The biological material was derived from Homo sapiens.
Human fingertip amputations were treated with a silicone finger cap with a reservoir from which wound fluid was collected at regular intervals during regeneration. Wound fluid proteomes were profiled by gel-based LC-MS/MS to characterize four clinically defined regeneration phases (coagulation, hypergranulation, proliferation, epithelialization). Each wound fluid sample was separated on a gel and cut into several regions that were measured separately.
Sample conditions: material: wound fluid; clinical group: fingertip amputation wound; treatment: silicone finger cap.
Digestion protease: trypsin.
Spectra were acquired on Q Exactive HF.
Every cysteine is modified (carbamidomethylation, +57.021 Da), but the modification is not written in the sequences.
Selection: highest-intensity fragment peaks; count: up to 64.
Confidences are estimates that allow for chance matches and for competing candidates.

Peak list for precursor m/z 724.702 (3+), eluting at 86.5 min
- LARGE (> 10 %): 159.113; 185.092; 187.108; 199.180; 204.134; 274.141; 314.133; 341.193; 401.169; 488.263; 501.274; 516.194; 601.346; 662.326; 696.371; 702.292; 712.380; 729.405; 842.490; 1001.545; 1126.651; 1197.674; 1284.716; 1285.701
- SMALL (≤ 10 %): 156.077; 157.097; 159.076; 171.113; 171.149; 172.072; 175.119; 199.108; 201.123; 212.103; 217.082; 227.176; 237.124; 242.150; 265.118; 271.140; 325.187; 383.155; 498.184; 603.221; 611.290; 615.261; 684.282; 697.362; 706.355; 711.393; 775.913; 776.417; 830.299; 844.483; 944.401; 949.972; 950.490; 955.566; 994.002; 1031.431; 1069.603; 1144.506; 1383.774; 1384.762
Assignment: SVSPTDSDVSAGNILQLFHGK
Probability: 99%
Modified residues: none
Molecular formula: C94H150N26O33
Calculated mass: 2171.0859 Da
Share of listed intensity explained: 64%
Bonds covered: 12 of 20
Taxon: Homo sapiens
Order not shown by the fragments: S1-V2, P4-D8, A11-N13, G20-K21
Fragment ions: y2 = 204.134, y3 = 341.193, y4 = 488.263, y5 = 601.346, y6 = 729.405, y7 = 842.490, y8 = 955.566, y11 = 1197.674, y12 = 1284.716, y13 = 1383.774, b2 = 187.108, b3 = 274.141, y6-NH3 = 712.380, a2 = 159.113, int SP-CO = 157.097, int SA = 159.076, int PT-CO = 171.113, int GN = 172.072, int SP = 185.092, int PT = 199.108, int IL-CO = 199.180, int TD = 217.082, int IL = 227.176, int LQ = 242.150, int PTD = 314.133, int SPTD = 401.169, int PTDSD = 516.194, int PTDSDV = 615.261